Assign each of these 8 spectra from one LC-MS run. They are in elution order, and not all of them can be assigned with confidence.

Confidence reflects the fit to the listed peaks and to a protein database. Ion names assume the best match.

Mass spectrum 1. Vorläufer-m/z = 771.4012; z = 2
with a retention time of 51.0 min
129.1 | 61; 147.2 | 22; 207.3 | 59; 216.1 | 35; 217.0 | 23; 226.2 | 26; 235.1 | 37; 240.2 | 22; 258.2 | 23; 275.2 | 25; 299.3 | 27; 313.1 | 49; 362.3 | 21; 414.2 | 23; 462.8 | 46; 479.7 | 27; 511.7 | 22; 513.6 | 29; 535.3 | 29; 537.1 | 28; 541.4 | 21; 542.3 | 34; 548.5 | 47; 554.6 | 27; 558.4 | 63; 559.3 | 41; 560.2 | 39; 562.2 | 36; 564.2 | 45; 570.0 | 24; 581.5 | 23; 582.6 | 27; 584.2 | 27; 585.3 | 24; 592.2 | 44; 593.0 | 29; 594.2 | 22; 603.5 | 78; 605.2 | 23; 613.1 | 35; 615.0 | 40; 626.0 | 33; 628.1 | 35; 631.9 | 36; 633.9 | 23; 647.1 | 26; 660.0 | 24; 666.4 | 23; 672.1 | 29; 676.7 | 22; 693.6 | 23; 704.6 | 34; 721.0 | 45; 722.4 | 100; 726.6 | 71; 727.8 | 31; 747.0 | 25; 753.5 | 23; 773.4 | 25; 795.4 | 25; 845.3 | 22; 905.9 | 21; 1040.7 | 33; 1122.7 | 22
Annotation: 147.2 = y1 +K, 275.2 = y2 +K, 362.3 = y3 +S, 558.4 = y5 +PV, 726.6 = y7 +PA, 603.5 = y11^2, 235.1 = b2 +SF, 633.9 = b12^2, 129.1 = y1-18, 258.2 = y2-17, 795.4 = y8-98, 207.3 = a2, 541.4 = y5-17 or b11-98^2, 722.4 = prec-98^2
Suggested sequence: SFTPSKS[+79.9663]PAPVSKK at M+1 (75%) / SFTPS[+79.9663]KSPAPVSKK at M+1 (10%) / SFT[+79.9663]PSKSPAPVSKK at M+1 (10%)
The fragments leave the site open.

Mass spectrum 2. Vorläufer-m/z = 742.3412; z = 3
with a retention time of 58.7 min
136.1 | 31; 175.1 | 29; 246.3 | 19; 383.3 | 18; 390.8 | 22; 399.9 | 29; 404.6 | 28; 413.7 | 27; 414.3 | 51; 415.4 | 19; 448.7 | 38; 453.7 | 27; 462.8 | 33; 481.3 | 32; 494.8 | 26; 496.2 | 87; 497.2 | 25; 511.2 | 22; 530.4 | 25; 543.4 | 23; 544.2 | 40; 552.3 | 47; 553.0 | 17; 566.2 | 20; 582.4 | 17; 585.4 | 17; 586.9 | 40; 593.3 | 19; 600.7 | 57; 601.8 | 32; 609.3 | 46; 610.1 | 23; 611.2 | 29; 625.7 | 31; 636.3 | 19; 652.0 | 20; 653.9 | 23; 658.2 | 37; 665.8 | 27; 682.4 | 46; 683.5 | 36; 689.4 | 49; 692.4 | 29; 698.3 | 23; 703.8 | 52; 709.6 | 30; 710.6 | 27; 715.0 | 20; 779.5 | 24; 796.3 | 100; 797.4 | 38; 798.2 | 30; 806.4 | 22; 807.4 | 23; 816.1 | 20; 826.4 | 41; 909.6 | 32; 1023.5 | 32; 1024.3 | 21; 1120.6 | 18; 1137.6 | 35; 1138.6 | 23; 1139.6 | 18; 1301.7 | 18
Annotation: 175.1 = y1 +R, 246.3 = y2 +A, 383.3 = y3 +H, 496.2 = y4 +L, 611.2 = y5 +D, 682.4 = y6 +A, 796.3 = y7 +N, 909.6 = y8 +I, 1023.5 = y9 +N, 1137.6 = y10 +N, 806.4 = y14^2, 462.8 = b8^2, 544.2 = b9^2 +Y, 658.2 = b11^2 +NN, 715.0 = b12^2 +I, 807.4 = b14^2 +NA, 593.3 = y5-18, 779.5 = y7-17, 1120.6 = y10-17, 689.4 = b7-98, 826.4 = b8-98, 413.7 = b8-98^2, 552.3 = b10-98^2, 609.3 = b11-98^2, 665.8 = b12-98^2, 816.1 = b15-98^2, 709.6 = prec-98^3, 136.1 = Imm-Y, 497.2 = y4 M+1, 797.4 = y7 M+1, 1024.3 = y9 M+1, 1138.6 = y10 M+1
Suggested sequence: RTSS[+79.9663]TSSHYNNINADLHAR at M+1 (25%) / RTSSTSS[+79.9663]HYNNINADLHAR at M+1 (20%) / RTS[+79.9663]STSSHYNNINADLHAR at M+1 (20%) / RTSSTS[+79.9663]SHYNNINADLHAR at M+1 (15%)
The fragments leave the site open.

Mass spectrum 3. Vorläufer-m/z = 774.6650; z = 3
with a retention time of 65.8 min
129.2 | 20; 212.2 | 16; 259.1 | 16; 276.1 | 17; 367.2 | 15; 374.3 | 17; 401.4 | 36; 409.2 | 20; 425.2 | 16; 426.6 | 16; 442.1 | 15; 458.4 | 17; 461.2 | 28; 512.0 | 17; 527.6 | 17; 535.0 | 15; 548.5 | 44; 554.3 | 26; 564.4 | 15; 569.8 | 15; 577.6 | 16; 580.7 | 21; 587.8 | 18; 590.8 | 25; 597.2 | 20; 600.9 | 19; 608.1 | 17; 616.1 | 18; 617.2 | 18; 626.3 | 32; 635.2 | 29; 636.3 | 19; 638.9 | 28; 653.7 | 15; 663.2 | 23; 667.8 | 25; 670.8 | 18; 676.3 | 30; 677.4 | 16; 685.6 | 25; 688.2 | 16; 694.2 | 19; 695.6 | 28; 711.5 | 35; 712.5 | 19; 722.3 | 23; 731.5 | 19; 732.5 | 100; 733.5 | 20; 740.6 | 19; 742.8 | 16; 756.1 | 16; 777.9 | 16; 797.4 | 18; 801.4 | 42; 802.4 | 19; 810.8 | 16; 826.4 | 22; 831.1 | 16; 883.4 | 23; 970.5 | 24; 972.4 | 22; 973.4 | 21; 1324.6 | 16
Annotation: 374.3 = y4, 461.2 = y5 +S, 548.5 = y6 +S, 635.2 = y7 +S, 732.5 = y8 +P, 564.4 = y12^2, 676.3 = y14^2 +GS[+79.9663], 826.4 = b8, 883.4 = b9 +G, 970.5 = b10 +S, 801.4 = y9-98, 401.4 = y9-98^2, 458.4 = y10-98^2, 972.4 = y11-98, 638.9 = y13-18^2, 670.8 = y15-98^2, 742.8 = y17-98^2, 425.2 = b4-17, 722.3 = b7-17, 129.2 = a1, 442.1 = b9^2 or b4, 626.3 = b6 or b13^2, 733.5 = y8 M+1, 802.4 = y9-98 M+1
Suggested sequence: RPTSPSISGSGS[+79.9663]GGNS[+79.9663]PSSSAGAR at M+1 (75%) / RPTSPSISGS[+79.9663]GSGGNS[+79.9663]PSSSAGAR at M+1 (20%)
The fragments leave the site open.

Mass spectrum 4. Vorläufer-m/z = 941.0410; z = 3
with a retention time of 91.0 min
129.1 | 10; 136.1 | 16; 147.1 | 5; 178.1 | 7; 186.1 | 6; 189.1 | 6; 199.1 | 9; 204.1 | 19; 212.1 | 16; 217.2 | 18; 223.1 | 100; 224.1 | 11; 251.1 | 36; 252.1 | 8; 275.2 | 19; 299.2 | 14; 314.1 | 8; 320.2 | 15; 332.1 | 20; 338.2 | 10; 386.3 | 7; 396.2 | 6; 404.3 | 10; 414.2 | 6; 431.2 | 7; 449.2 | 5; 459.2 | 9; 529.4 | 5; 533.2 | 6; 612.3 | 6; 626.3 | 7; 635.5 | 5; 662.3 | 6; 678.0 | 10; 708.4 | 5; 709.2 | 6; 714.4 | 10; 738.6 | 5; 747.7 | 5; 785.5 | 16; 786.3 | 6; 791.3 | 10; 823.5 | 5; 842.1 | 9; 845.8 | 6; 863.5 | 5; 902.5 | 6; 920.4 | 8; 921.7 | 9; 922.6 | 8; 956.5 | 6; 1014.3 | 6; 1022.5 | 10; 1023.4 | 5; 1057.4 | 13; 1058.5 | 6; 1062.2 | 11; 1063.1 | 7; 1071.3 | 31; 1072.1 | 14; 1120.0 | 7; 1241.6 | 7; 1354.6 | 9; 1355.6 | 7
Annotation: 147.1 = y1 +K, 204.1 = y2 +G, 275.2 = y3 +A, 404.3 = y4 +E, 533.2 = y5 +E, 662.3 = y6 +E, 791.3 = y7 +E, 396.2 = y7^2, 920.4 = y8 +E, 1057.4 = y9 +H, 529.4 = y9^2, 1014.3 = y18^2, 1120.0 = y20^2 +PN, 251.1 = b2 +SY, 338.2 = b3 +S, 129.1 = y1-18, 186.1 = y2-18, 386.3 = y4-18, 1241.6 = y11-98, 1354.6 = y12-98, 678.0 = y12-98^2, 842.1 = y16-98^2, 320.2 = b3-18, 449.2 = b4-18, 223.1 = a2, 785.5 = y15-98^2 or y21^3, 1022.5 = y19-98^2 or b9-18, 1071.3 = y19^2 or y20-98^2, 136.1 = Imm-Y, 1058.5 = y9 M+1, 1355.6 = y12-98 M+1
Suggested sequence: SYSEDPNSC[+57.0215]LGSALS[+79.9663]DHEEEEEAGK at M+1 (85%) / SYSEDPNSC[+57.0215]LGS[+79.9663]ALSDHEEEEEAGK at M+1 (10%)
The fragments leave the site open.
Monoisotopic mass: 2819.0753 Da | Share of listed intensity explained: 61% | Residues whose order the peaks leave open: S1-Y2, E4-D5, P6-N7, S8-D16

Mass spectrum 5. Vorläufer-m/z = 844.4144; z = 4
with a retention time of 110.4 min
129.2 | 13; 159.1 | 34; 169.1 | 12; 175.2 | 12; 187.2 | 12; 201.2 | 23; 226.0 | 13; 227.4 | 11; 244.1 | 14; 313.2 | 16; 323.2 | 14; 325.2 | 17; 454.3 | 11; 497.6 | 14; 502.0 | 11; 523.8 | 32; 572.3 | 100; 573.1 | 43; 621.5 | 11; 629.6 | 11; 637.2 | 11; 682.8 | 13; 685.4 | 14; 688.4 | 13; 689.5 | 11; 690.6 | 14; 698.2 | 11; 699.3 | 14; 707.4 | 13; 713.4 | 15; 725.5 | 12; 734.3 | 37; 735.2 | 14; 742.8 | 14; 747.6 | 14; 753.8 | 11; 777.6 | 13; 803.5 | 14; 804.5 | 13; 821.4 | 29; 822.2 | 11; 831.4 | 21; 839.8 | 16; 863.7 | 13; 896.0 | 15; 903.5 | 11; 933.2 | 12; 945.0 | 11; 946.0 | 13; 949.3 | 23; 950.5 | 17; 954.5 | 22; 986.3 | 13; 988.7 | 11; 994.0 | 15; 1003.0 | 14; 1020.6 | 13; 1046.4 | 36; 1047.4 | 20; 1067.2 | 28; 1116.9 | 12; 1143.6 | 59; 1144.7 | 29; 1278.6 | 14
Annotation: 175.2 = y1 +R, 637.2 = y5, 734.3 = y6 +P, 821.4 = y7 +S, 949.3 = y8 +Q, 1046.4 = y9 +P, 523.8 = y9^2, 1143.6 = y10 +P, 572.3 = y10^2, 1278.6 = b11, 945.0 = b17-18^2, 201.2 = a2, 1067.2 = b20-98^2 or b29^3, 839.8 = prec-18^4, 735.2 = y6 M+1, 822.2 = y7 M+1, 1047.4 = y9 M+1, 1144.7 = y10 M+1
Suggested sequence: DIFES[+79.9663]PGRAPKPPSYPSPVQPPQSPSFNNR at M+1 (65%) / DIFESPGRAPKPPSYPS[+79.9663]PVQPPQSPSFNNR at M+1 (20%)
The fragments leave the site open.

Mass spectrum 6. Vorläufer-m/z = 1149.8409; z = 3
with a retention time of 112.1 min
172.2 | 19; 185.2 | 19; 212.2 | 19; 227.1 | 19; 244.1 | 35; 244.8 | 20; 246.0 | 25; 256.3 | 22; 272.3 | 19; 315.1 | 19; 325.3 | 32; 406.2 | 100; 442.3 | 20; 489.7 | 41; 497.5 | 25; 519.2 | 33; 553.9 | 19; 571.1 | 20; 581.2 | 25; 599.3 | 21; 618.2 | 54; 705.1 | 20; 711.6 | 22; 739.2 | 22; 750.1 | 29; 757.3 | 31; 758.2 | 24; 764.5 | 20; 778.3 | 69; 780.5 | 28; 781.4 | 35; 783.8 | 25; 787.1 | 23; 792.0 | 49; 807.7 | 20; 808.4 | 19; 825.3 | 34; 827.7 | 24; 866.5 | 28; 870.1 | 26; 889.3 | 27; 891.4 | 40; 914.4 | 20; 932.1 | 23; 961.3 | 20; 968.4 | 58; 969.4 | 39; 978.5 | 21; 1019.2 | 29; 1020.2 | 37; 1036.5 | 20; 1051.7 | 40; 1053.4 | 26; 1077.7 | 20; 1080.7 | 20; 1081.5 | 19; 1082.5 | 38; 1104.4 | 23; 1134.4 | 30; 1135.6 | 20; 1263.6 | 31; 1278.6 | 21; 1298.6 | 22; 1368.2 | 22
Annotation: 246.0 = y2 +AR, 406.2 = y3 +C[+57.0215], 519.2 = y4 +I, 618.2 = y5 +V, 778.3 = y6 +C[+57.0215], 891.4 = y7 +L, 1020.2 = y8 +E, 1134.4 = y9 +N, 1263.6 = y10 +E, 1082.5 = y18^2, 757.3 = b7, 968.4 = b9 +PN, 1278.6 = b23^2, 969.4 = b9 M+1
Suggested sequence: KNNLSAEPNLTTS[+79.9663]SADDTDEENELC[+57.0215]VIC[+57.0215]AR at M+1 (25%) / KNNLSAEPNLTTSS[+79.9663]ADDTDEENELC[+57.0215]VIC[+57.0215]AR at M+1 (25%) / KNNLSAEPNLTTSSADDT[+79.9663]DEENELC[+57.0215]VIC[+57.0215]AR at M+1 (25%) / KNNLSAEPNLT[+79.9663]TSSADDTDEENELC[+57.0215]VIC[+57.0215]AR at M+1 (15%)
The fragments leave the site open.

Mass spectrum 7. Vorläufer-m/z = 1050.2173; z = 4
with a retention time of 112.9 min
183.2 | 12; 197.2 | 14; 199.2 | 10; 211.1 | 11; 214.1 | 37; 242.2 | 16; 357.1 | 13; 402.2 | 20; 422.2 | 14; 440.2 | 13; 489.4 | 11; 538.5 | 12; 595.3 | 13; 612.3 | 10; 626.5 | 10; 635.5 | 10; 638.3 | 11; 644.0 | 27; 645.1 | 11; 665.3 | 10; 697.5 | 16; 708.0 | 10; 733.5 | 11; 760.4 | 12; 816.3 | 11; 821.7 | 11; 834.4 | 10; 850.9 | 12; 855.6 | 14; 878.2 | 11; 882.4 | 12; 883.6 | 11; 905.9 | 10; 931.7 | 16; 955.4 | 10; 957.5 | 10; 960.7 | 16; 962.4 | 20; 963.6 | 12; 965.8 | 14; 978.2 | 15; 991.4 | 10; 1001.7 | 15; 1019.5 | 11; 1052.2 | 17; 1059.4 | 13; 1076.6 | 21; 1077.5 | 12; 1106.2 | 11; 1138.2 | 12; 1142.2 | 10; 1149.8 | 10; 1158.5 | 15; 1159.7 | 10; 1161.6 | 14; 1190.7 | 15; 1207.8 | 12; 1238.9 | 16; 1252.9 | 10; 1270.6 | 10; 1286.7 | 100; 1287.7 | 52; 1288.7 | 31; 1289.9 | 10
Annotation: 402.2 = y3 +VRK, 962.4 = y8, 1076.6 = y9 +N, 595.3 = y10^2 +L, 1286.7 = y11 +P, 644.0 = y11^2, 242.2 = b2 +QL, 489.4 = b9^2, 1138.2 = b21^2, 816.3 = b16-98^2, 214.1 = a2, 963.6 = y8 M+1, 1077.5 = y9 M+1, 1287.7 = y11 M+1
Suggested sequence: QLGPPFEHAS[+79.9663]NNDNAGDTEAES[+79.9663]LQEVPLNTETNDVRK at M+1 (50%) / QLGPPFEHASNNDNAGDT[+79.9663]EAES[+79.9663]LQEVPLNTETNDVRK at M+1 (30%) / QLGPPFEHAS[+79.9663]NNDNAGDT[+79.9663]EAESLQEVPLNTETNDVRK at M+1 (5%)
The fragments leave the site open.

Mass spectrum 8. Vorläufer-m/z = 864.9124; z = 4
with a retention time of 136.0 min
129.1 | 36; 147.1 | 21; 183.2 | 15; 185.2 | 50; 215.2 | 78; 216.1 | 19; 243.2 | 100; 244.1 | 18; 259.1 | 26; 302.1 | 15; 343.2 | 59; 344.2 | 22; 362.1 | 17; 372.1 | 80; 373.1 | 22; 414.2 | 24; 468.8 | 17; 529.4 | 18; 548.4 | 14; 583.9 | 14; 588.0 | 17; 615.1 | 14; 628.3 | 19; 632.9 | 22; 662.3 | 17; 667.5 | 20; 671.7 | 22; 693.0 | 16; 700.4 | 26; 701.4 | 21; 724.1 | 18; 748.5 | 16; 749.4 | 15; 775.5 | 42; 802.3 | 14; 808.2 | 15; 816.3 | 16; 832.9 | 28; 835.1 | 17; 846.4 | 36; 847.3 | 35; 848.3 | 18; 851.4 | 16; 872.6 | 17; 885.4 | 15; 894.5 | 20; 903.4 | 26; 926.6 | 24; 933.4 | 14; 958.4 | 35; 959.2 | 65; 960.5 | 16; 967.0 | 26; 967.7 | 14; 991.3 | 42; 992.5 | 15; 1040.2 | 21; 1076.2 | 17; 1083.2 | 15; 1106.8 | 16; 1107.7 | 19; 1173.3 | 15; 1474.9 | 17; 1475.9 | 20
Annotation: 147.1 = y1 +K, 343.2 = y3 +PV, 414.2 = y4 +A, 529.4 = y5 +D, 628.3 = y6 +V, 775.5 = y7 +F, 846.4 = y8 +A, 1106.8 = y10 +FL, 1474.9 = y14, 802.3 = y15^2 +K, 885.4 = y16^2 +S[+79.9663], 243.2 = b2 +IE, 372.1 = b3 +E, 1040.2 = b18^2, 894.5 = b24^3, 129.1 = y1-18, 835.1 = b15-18^2, 215.2 = a2, 959.2 = y26^3 or y9, 991.3 = b17^2 or y27^3, 373.1 = b3 M+1
Suggested sequence: IEELPPSDTDDHSYSS[+79.9663]KPGDVFLAFVDAPVK at M+1 (25%) / IEELPPSDTDDHS[+79.9663]YSSKPGDVFLAFVDAPVK at M+1 (20%) / IEELPPSDTDDHSY[+79.9663]SSKPGDVFLAFVDAPVK at M+1 (15%) / IEELPPSDTDDHSYS[+79.9663]SKPGDVFLAFVDAPVK at M+1 (15%)
The fragments leave the site open.

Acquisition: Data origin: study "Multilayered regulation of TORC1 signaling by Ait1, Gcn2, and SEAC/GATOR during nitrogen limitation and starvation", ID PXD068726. The sample is from Saccharomyces cerevisiae. Proteins reduced/alkylated (TCEP, iodoacetamide), digested with LysC then trypsin, C18 desalted, phosphopeptides enriched with Ti(IV)-IMAC (flow-through kept for total protein); label-free LC-MS/MS on Orbitrap Fusion Lumos. Proteins were digested with trypsin. Analysis was carried out on Orbitrap Fusion Lumos. Fragment m/z values are accurate only to about 0.5.